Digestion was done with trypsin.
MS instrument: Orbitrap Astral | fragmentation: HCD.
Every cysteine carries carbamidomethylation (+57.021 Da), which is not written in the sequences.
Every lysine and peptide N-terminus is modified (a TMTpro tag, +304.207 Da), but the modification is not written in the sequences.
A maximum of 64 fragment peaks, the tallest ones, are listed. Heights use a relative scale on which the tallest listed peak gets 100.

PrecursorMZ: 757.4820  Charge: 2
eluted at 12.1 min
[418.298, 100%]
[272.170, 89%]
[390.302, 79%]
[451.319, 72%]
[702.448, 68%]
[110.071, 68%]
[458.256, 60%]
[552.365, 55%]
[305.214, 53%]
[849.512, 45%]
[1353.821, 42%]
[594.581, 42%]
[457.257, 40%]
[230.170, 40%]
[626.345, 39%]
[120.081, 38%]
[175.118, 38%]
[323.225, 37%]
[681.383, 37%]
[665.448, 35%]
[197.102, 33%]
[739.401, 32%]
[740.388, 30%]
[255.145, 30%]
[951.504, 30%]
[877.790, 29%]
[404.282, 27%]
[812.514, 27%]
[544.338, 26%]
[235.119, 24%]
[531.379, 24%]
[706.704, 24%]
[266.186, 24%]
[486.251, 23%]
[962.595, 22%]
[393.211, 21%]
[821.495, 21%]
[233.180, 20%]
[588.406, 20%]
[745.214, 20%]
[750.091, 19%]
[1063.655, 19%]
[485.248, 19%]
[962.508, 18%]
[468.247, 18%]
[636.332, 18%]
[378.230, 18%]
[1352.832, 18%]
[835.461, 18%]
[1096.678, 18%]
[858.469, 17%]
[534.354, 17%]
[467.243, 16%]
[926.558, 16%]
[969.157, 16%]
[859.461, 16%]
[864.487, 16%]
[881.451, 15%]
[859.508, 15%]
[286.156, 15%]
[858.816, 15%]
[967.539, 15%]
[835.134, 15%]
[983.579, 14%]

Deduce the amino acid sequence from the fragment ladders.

Precursor m/z 757.4820 at 2+ works out to 1512.949 Da neutral mass.

y-ion ladder, read starting at the C-terminus, from H2O plus a proton (19.018):
y1 451.319: +432.301 = K(+304.21)
y2 552.365: +101.046 = T
y3 665.448: +113.083 = L/I
y4 812.514: +147.066 = F
y5 926.558: +114.044 = N
y6 983.579: +57.021 = G
Difference between MH+ and the last y ion: 530.38 = perhaps L/I + L/I, after taking off the terminal +304.21

b series, reading in from the N-terminus, initial value a proton (1.007):
b1 418.298: +417.291 = L/I with the terminal +304.21
b2 531.379: +113.081 = L/I
b3 588.406: +57.027 = G
b4 702.448: +114.042 = N
b5 849.512: +147.064 = F
b6 962.595: +113.083 = L/I
The gap from the last b ion to the whole peptide (MH+, less water) is 533.35, which corresponds to a gap (could be K(+304.21) + T, in either order)

Assigned peptide ILGNFLTK, theoretical mass 1512.952 Da. The mass differences alone cannot distinguish L from I.

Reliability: 0.99
Annotation:
418.298: b1
390.302: a1
451.319: y1
702.448: b4
552.365: y2
305.214: whole tag
849.512: b5
120.081: F immonium
665.448: y3
812.514: y4
531.379: b2
962.595: b6
588.406: b3
534.354: y2-H2O
926.558: y5
983.579: y6